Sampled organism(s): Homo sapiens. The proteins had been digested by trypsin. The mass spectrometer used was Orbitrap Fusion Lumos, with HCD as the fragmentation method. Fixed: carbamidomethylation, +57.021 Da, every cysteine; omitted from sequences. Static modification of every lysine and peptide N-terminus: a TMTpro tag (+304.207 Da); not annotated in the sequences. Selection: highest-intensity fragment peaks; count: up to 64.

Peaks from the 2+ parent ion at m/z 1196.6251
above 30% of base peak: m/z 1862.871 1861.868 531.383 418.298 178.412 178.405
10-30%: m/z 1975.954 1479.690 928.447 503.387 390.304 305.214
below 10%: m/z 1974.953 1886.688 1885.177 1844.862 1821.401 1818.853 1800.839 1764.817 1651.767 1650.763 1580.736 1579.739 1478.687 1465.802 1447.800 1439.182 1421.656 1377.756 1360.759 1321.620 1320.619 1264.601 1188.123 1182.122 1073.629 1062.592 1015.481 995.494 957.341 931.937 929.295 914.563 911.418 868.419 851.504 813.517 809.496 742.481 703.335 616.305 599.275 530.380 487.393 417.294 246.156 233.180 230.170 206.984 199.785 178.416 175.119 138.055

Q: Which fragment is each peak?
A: 175.119 (y(1)), 246.156 (y(2)), 305.214 (intact tag), 390.304 (a(1)), 418.298 (b(1)), 503.387 (a(2)), 531.383 (b(2)), 599.275 (y(6)-NH3), 616.305 (y(6)), 703.335 (y(7)), 742.481 (b(4)), 813.517 (b(5)), 911.418 (y(10)-NH3), 914.563 (b(6)), 928.447 (y(10)), 1015.481 (y(11)), 1188.123 (precursor-NH3++), 1320.619 (y(14)), 1421.656 (y(15)), 1478.687 (y(16)), 1479.690 (y(16) 13C), 1579.739 (y(17)), 1580.736 (y(17) 13C), 1650.763 (y(18)), 1651.767 (y(18) 13C), 1764.817 (y(19)), 1861.868 (y(20)), 1974.953 (y(21))

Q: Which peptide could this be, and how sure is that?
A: LIPNATGTGTFSPGASPGSEAR (very high)

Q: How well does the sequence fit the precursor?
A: The theoretical value, m/z 1196.6250, yields a relative error of +0.1 ppm.

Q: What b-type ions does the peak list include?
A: b1, b2, b4, b5 and b6.

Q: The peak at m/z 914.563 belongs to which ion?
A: The identity of the m/z 914.563 peak is b(6): the first 6 residues (LIPNAT), charge 1+.